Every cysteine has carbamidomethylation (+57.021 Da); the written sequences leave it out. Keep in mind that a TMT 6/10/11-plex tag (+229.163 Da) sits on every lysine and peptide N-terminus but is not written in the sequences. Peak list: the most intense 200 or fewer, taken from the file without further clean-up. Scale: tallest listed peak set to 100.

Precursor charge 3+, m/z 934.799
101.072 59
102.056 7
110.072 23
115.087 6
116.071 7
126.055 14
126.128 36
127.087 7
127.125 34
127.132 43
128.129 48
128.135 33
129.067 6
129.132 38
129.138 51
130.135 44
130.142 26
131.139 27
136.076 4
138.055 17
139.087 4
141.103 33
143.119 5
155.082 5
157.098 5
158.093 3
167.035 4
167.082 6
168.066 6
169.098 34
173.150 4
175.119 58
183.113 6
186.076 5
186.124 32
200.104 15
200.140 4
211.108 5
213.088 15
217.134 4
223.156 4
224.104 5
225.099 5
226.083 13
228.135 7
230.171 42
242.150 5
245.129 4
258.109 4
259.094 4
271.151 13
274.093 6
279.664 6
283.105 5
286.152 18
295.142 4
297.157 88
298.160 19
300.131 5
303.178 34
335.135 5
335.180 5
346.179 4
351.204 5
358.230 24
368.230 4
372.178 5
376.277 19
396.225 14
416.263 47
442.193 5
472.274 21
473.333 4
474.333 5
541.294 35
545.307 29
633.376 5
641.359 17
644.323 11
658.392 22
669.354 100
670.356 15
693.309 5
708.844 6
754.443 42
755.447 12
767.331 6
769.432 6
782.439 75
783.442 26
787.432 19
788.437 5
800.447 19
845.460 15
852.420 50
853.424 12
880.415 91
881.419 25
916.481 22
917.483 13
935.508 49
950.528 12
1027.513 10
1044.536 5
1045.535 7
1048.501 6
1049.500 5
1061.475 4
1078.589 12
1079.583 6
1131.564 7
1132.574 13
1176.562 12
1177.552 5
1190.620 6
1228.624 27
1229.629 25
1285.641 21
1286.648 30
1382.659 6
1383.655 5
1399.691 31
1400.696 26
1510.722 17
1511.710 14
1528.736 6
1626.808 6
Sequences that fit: {"QNS(+79.97)QLPAQVQNGPSQEELEIQR": "99%"}
Mods: phosphorylation on S3
Formula: C111[13C]4H190N34[15N]O44P
Backbone bonds with an ion: 18 of 21
From protein: Protein enabled homolog (Enah, Q03173)
Location: 142-163
Protein's organism: Mus musculus
Stretches of unproven order: S3-Q4, P6-A7, V9-Q10
Peak annotations:
m/z 669.354: b4-H3PO4
m/z 880.415: b5
m/z 297.157: internal-PAQ
m/z 782.439: b5-H3PO4
m/z 101.072: Imm-Q
m/z 175.119: y1
m/z 129.138: tag reporter
m/z 852.420: a5
m/z 128.129: tag reporter
m/z 416.263: y3
m/z 130.135: tag reporter
m/z 127.132: tag reporter
m/z 230.171: whole tag
m/z 129.132: tag reporter
m/z 126.128: tag reporter
m/z 541.294: b3-H3PO4
m/z 127.125: tag reporter
m/z 303.178: y2
m/z 169.098: internal-PA
m/z 141.103: internal-PA-CO
m/z 128.135: tag reporter
m/z 1399.691: y12
m/z 1286.648: y11 isotope
m/z 545.307: y4
m/z 1228.624: y10
m/z 131.139: tag reporter
m/z 783.442: b5-H3PO4 isotope
m/z 1400.696: y12 isotope
m/z 130.142: tag reporter
m/z 1229.629: y10 isotope
m/z 881.419: b5 isotope
m/z 358.230: b1
m/z 658.392: y5
m/z 916.481: y7
m/z 1285.641: y11
m/z 472.274: b2
m/z 298.160: internal-PAQ isotope
m/z 787.432: y6
m/z 286.152: y2-NH3
m/z 1510.722: y13-NH3
m/z 641.359: y5-NH3
m/z 670.356: b4-H3PO4 isotope
m/z 200.104: internal-AQ
m/z 396.225: internal-PAQV
m/z 917.483: y7 isotope
m/z 853.424: a5 isotope
m/z 1078.589: b8-H3PO4
m/z 1176.562: b8
m/z 950.528: b7-H3PO4
m/z 1027.513: y8-NH3
m/z 1131.564: y9
m/z 228.135: internal-QV
m/z 127.087: internal-GP-CO
m/z 102.056: Imm-E
m/z 1382.659: y12-NH3
m/z 1079.583: b8-H3PO4 isotope
m/z 767.331: b4
m/z 1048.501: b7
m/z 769.432: y6-H2O
m/z 1626.808: y14
m/z 1044.536: y8
m/z 1383.655: y12-NH3 isotope
m/z 372.178: internal-EEL
m/z 155.082: internal-GP
m/z 242.150: internal-QL
m/z 788.437: y6 isotope
m/z 300.131: internal-QNG
m/z 1049.500: b7 isotope
m/z 442.193: internal-PSQE
m/z 259.094: internal-EE
m/z 200.140: internal-QV-CO
m/z 258.109: internal-QE
m/z 158.093: y1-NH3

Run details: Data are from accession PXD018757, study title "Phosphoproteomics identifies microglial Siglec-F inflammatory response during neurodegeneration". In terms of species, the sample is from Mus musculus. Phosphoproteomics of mouse models of neurodegeneration (CK-p25, 5XFAD, Tau P301S) in hippocampus and cortex, compared with wild-type or control mice. TMT-multiplexed peptides were enriched for phosphotyrosine, MAPK/CDK substrate motifs or global phosphopeptides. Sample details: method: TMT labelled, phosphopeptide enrichment, LC-MS/MS. Protein digestion was performed with trypsin. MS2 fragmentation method: HCD.